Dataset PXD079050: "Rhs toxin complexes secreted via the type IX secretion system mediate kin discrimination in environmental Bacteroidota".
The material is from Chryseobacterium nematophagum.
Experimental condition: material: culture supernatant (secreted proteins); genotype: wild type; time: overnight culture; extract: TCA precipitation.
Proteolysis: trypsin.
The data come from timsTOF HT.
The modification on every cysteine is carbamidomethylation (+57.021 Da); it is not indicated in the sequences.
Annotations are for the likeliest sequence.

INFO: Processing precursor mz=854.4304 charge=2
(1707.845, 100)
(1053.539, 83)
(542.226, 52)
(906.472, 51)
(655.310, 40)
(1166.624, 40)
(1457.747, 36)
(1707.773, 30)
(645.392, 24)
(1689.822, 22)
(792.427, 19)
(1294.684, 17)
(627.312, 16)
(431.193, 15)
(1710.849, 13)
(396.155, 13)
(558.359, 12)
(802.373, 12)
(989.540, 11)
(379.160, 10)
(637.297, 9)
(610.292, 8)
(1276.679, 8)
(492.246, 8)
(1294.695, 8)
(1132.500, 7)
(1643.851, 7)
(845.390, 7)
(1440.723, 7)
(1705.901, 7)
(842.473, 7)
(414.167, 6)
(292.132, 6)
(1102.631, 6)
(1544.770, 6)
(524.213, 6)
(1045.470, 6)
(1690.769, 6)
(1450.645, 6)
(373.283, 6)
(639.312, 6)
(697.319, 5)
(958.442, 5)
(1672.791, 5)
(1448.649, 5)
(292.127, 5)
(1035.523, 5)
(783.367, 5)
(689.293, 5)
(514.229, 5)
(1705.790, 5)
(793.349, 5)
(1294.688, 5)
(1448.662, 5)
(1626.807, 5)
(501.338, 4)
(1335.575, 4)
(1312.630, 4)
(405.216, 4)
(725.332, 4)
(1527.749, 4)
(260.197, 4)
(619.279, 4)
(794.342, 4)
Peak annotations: precursor (1707.85), y9 (1053.54), b4 (542.23), y8 (906.47), b5 (655.31), y10 (1166.62), y12 (1457.75), y6 (645.39), y7 (792.43), y11 (1294.68), a5 (627.31), b3-H2O (396.16), y5 (558.36), b6 (802.37), y9-CH4SO (989.54), int. SYQ (379.16), b5-H2O (637.30), y11-H2O (1276.68), int. SYQI (492.25), y12-NH3 (1440.72), y8-CH4SO (842.47), b3 (414.17), y10-CH4SO (1102.63), y13 (1544.77), b4-H2O (524.21), y3 (373.28), b12 (1448.65), int. YQ (292.13), y9-H2O (1035.52), a4 (514.23), y4 (501.34), b11 (1335.58), int. YQI (405.22), y13-NH3 (1527.75), y2 (260.20)
Call: YSYQIFNM[Oxidation]SGQIIK (confidence 0.99)
Calculated mass: 1706.8338 Da; Precursor mass error: +7.3 ppm; Bonds covered: 12 of 13; Order taken from the database: I13-K14
Another precursor seems to contribute: GSLGGGFSSGGFSGGSFSR, 2+, precursor 854.39. Ions: y6 (610.29), y10 (958.44), y11 (1045.47), y12 (1132.50)